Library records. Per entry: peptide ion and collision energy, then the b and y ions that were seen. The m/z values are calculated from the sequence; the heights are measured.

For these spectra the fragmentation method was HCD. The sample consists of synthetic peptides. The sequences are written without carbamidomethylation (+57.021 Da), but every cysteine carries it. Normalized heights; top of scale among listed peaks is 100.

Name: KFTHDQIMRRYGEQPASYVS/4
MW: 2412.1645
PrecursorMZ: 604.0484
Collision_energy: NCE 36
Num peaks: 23
106.05 81 y1
205.12 28 y2
276.17 11 b2
377.22 2 b3
514.28 3 b4
554.94 4 b13^3
597.63 45 b14^3
629.30 9 b5
629.98 20 b15^3
633.97 4 y16^3
653.66 67 b16^3
682.67 100 b17^3
737.03 12 b18^3
828.91 2 y14^2
831.91 15 b13^2
895.94 20 b14^2
944.47 4 b15^2
950.45 14 y16^2
979.99 11 b16^2
1001.49 15 b8
1018.98 3 y17^2
1023.50 47 b17^2
1105.03 11 b18^2

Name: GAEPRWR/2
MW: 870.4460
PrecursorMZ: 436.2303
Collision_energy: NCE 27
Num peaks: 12
129.07 27 b2
175.12 14 y1
258.11 18 b3
307.68 100 y4^2
361.20 4 y2
372.20 22 y5^2
407.72 16 y6^2
511.26 2 b5
614.35 100 y4
697.34 3 b6
743.39 89 y5
814.43 19 y6

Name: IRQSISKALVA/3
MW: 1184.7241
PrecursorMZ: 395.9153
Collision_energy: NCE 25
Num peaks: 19
189.12 6 y2
243.15 6 b4^2
270.19 5 b2
299.69 1 b5^2
343.20 1 b6^2
398.25 7 b3
407.25 6 b7^2
442.77 32 b8^2
485.28 39 b4
499.31 100 b9^2
501.34 2 y5
536.83 3 y10^2
548.85 17 b10^2
588.37 31 y6
598.37 28 b5
685.40 15 b6
701.46 1 y7
813.49 10 b7
884.53 5 b8

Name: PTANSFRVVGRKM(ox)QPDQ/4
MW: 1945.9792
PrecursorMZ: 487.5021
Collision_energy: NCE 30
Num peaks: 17
147.08 73 y1
199.11 20 b2
262.10 8 y2
270.14 2 b3
359.16 13 y3
387.70 3 b7^2
487.60 17 b13^3
515.28 3 b10^2
530.28 21 b14^3
559.95 6 y14^3
562.64 17 b15^3
583.63 46 y15^3
600.98 55 b16^3
617.32 100 y16^3
794.92 4 b14^2
839.43 4 y14^2
843.45 6 b15^2

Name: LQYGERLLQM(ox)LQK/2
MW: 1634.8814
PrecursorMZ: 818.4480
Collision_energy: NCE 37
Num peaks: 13
147.11 37 y1
242.15 100 b2
275.17 17 y2
388.26 12 y3
430.73 9 b7^2
551.31 17 b9^2
697.88 9 y11^2
747.38 22 b6
860.46 37 b7
973.55 46 b8
1101.61 57 b9
1248.64 22 b10
1489.78 7 b12

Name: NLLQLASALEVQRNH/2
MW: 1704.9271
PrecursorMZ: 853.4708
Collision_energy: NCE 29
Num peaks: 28
156.08 21 y1
228.13 75 b2
270.12 8 y2
341.22 76 b3
426.22 16 y3
469.28 40 b4
527.28 2 y9^2
554.28 25 y4
562.79 4 y10^2
582.36 28 b5
619.34 11 y11^2
653.35 26 y5
683.37 24 y12^2
739.91 42 y13^2
782.39 33 y6
796.45 7 y14^2
811.47 5 b8
895.47 38 y7
924.55 4 b9
966.51 35 y8
1053.54 86 y9
1124.58 100 y10
1152.66 2 b11
1237.66 61 y11
1365.72 45 y12
1436.82 5 b13
1478.81 11 y13
1550.86 9 b14

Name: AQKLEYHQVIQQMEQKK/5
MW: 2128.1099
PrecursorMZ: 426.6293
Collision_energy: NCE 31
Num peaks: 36
110.07 41 Imm-H
147.11 100 y1
178.11 4 y4^3
200.10 31 b2
202.14 4 y3^2
266.66 4 y4^2
275.21 49 y2
290.82 4 b7^3
328.20 6 b3
332.18 13 y5^2
333.51 10 b8^3
396.21 8 y6^2
403.27 28 y3
435.73 21 b7^2
441.28 5 b4
460.24 11 y7^2
466.25 6 y11^3
499.76 83 b8^2
516.78 18 y8^2
520.60 9 y12^3
532.31 62 y4
549.29 49 b9^2
566.31 11 y9^2
570.32 21 b5
601.31 11 y14^3
605.83 20 b10^2
630.34 8 y10^2
663.35 52 y5
669.86 5 b11^2
733.39 5 b6
791.41 19 y6
799.41 10 b13^2
870.45 10 b7
919.47 7 y7
998.51 4 b8
1032.55 3 y8

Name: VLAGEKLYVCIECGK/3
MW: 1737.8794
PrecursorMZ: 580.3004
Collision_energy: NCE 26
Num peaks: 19
213.16 17 b2
284.20 2 b3
364.16 3 y3
383.66 2 y6^2
433.20 1 y7^2
493.21 4 y4
606.29 4 y5
635.32 2 y10^2
699.84 1 y11^2
711.44 1 b7
728.35 14 y12^2
763.87 100 y13^2
766.32 11 y6
820.41 15 y14^2
865.39 4 y7
874.50 4 b8
973.57 1 b9
1028.45 5 y8
1141.54 3 y9

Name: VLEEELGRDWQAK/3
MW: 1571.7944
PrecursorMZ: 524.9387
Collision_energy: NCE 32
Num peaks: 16
147.11 12 y1
213.16 19 b2
218.15 14 y2
346.21 3 y3
430.72 4 y7^2
487.26 8 y8^2
532.29 8 y4
551.79 8 y9^2
616.31 22 y10^2
647.31 2 y5
680.83 100 y11^2
737.37 49 y12^2
860.44 7 y7
973.52 4 y8
1102.56 3 y9
1231.61 2 y10

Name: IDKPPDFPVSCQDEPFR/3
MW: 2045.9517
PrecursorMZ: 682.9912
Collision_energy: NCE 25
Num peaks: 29
175.12 8 y1
229.12 15 b2
357.21 7 b3
407.21 7 b7^2
419.24 33 y3
455.74 48 b8^2
476.20 13 y7^2
505.27 10 b9^2
519.72 23 y8^2
548.28 18 y4
548.79 6 b10^2
617.78 41 y10^2
663.31 31 y5
666.35 7 b6
691.31 8 y11^2
692.83 5 b12^2
750.35 6 b13^2
791.37 32 y6
797.35 4 y13^2
813.41 43 b7
845.88 43 y14^2
909.93 12 y15^2
951.40 25 y7
967.44 23 y16^2
1009.54 19 b9
1038.43 100 y8
1096.57 7 b10
1137.50 10 y9
1234.55 6 y10

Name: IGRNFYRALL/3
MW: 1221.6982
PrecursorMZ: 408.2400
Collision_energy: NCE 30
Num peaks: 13
132.10 8 y1
245.19 1 y2
441.26 2 b4
454.25 17 b7^2
472.32 5 y4
489.77 19 b8^2
526.80 2 y8^2
546.31 13 b9^2
555.31 100 y9^2
588.33 1 b5
635.39 6 y5
782.46 1 y6
896.50 2 y7